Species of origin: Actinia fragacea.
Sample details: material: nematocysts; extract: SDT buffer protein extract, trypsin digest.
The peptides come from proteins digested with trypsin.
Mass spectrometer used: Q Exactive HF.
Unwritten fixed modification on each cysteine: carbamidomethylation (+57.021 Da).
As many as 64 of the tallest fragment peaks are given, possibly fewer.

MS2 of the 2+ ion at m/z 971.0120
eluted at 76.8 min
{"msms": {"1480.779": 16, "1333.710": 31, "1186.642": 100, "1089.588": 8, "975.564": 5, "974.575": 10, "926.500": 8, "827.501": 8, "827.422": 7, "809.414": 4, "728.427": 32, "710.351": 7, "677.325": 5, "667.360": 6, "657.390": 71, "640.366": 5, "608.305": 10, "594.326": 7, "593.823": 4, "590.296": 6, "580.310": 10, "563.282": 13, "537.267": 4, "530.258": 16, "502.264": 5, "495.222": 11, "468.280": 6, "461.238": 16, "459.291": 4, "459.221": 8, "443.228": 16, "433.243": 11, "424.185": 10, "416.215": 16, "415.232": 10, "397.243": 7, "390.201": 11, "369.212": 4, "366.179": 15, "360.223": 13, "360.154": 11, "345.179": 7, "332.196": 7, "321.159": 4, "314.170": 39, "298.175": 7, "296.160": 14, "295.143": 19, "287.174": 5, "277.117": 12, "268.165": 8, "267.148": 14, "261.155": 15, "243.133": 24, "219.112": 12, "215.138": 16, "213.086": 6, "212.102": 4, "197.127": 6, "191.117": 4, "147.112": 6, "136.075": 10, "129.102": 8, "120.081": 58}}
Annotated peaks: 147.112 is y1 +K, 261.155 is y2 +N, 360.223 is y3 +V, 459.291 is y4 +V, 657.390 is y6 +PT, 728.427 is y7 +A, 827.501 is y8 +V, 1089.588 is y10 +DF, 1186.642 is y11 +P, 593.823 is y11^2, 1333.710 is y12 +F, 667.360 is y12^2, 1480.779 is y13 +F, 243.133 is b2 +EL, 314.170 is b3 +A, 461.238 is b4 +F, 608.305 is b5 +F, 129.102 is y1-18, 640.366 is y6-17, 296.160 is b3-18, 443.228 is b4-18, 590.296 is b5-18, 215.138 is a2, 433.243 is a4, 580.310 is a5, 191.117 is internal AF-28, 213.086 is internal PD, 219.112 is internal AF, 267.148 is internal FF-28, 268.165 is internal VAP, 295.143 is internal FF, 298.175 is internal PTV, 332.196 is internal LAF, 360.154 is internal FPD, 366.179 is internal AFF, 369.212 is internal VAPT, 397.243 is internal PTVV, 415.232 is internal FVAP, 459.221 is internal PDFV, 530.258 is internal PDFVA, 120.081 is immonium F
Sequence: ELAFFFPDFVAPTVVNK (99%)
Formula: C96H137N19O24 | Precursor error: +0.5 ppm | Intensity explained: 80% | Protein: guanylate kinase (LOC116288068, A0A6P8H575) | Neutral mass: 1940.009 Da | Stretches of unproven order: E1-L2, D8-F9, P12-T13